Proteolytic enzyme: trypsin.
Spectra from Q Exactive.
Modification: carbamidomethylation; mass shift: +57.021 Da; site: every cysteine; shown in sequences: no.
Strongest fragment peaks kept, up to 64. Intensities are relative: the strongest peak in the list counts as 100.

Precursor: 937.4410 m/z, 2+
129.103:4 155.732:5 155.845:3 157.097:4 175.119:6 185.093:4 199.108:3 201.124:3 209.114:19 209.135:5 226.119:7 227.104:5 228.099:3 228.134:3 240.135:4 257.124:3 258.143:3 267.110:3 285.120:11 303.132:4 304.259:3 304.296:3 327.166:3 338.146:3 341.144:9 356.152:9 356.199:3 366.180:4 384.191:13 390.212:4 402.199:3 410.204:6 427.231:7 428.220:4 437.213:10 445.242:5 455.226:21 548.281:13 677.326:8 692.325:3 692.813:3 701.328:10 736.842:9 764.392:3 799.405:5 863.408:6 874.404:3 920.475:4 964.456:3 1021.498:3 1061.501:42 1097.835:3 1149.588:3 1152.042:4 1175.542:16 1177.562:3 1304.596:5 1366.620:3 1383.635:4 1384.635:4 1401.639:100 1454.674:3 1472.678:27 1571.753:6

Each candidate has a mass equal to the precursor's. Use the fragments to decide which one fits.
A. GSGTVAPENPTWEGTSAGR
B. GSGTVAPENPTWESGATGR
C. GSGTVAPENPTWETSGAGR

The answer is A, GSGTVAPENPTWEGTSAGR. b and y ion matches: 17 for A, 15 for B and 15 for C.

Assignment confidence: 99%
Peak annotations: y1 = 175.119; y4 = 390.212; y6 = 548.281; y7 = 677.326; y8 = 863.408; y9 = 964.456; y10 = 1061.501; y11 = 1175.542; y12 = 1304.596; y13 = 1401.639; y13^2 = 701.328; y14 = 1472.678; y14^2 = 736.842; y15 = 1571.753; b4 = 303.132; b5 = 402.199; b14 = 1383.635; y13-NH3 = 1384.635; y13-H2O^2 = 692.325; y13-NH3^2 = 692.813; y14-H2O = 1454.674; b4-H2O = 285.120; b5-H2O = 384.191; b6-H2O = 455.226; b14-NH3 = 1366.620; int. PT = 199.108; int. TV = 201.124; int. PE = 227.104